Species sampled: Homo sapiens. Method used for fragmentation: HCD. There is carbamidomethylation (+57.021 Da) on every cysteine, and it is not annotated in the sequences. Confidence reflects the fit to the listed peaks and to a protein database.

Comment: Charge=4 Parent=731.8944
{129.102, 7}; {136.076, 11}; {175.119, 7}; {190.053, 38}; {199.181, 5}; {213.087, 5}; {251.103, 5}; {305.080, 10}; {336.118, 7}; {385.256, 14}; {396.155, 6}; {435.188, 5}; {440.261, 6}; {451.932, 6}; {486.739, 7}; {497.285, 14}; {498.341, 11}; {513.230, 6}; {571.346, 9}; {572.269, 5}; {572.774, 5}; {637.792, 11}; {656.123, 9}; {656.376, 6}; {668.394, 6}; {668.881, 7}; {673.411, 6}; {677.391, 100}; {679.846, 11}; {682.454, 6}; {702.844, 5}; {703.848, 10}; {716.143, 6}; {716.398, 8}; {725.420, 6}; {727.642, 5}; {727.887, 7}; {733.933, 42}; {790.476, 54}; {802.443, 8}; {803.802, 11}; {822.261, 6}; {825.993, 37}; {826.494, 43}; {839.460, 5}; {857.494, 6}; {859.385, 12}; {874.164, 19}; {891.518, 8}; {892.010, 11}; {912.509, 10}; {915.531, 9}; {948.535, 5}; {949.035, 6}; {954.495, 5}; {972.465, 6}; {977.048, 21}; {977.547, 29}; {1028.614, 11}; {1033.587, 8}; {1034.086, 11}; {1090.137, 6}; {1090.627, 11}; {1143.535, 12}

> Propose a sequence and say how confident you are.
[+42.0106]-M[+15.9949]DPDTKLIGNMALLPIRSQFKGPAPR, high

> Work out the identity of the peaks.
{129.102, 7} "?"; {136.076, 11} "?"; {175.119, 7} "y1"; {190.053, 38} "b1"; {199.181, 5} "?"; {213.087, 5} "int(DP)"; {251.103, 5} "?"; {305.080, 10} "b2"; {336.118, 7} "?"; {385.256, 14} "?"; {396.155, 6} "?"; {435.188, 5} "?"; {440.261, 6} "y4"; {451.932, 6} "y12+++"; {486.739, 7} "b8++"; {497.285, 14} "y5"; {498.341, 11} "?"; {513.230, 6} "?"; {571.346, 9} "?"; {572.269, 5} "b10++"; {572.774, 5} "b10++ isotope"; {637.792, 11} "b11++"; {656.123, 9} "?"; {656.376, 6} "?"; {668.394, 6} "int(PDTKLI)"; {668.881, 7} "y12-NH3++"; {673.411, 6} "?"; {677.391, 100} "y12++"; {679.846, 11} "?"; {682.454, 6} "?"; {702.844, 5} "?"; {703.848, 10} "?"; {716.143, 6} "?"; {716.398, 8} "?"; {725.420, 6} "y13-NH3++"; {727.642, 5} "prec-NH3++++"; {727.887, 7} "prec-NH3++++ isotope"; {733.933, 42} "y13++"; {790.476, 54} "y14++"; {802.443, 8} "?"; {803.802, 11} "?"; {822.261, 6} "?"; {825.993, 37} "y15++"; {826.494, 43} "y15++ isotope"; {839.460, 5} "?"; {857.494, 6} "?"; {859.385, 12} "b7"; {874.164, 19} "y24+++"; {891.518, 8} "y16++"; {892.010, 11} "?"; {912.509, 10} "y25+++"; {915.531, 9} "?"; {948.535, 5} "y17++"; {949.035, 6} "y17++ isotope"; {954.495, 5} "?"; {972.465, 6} "b8"; {977.048, 21} "y18++"; {977.547, 29} "y18++ isotope"; {1028.614, 11} "?"; {1033.587, 8} "y19++"; {1034.086, 11} "y19++ isotope"; {1090.137, 6} "y20++"; {1090.627, 11} "?"; {1143.535, 12} "b10"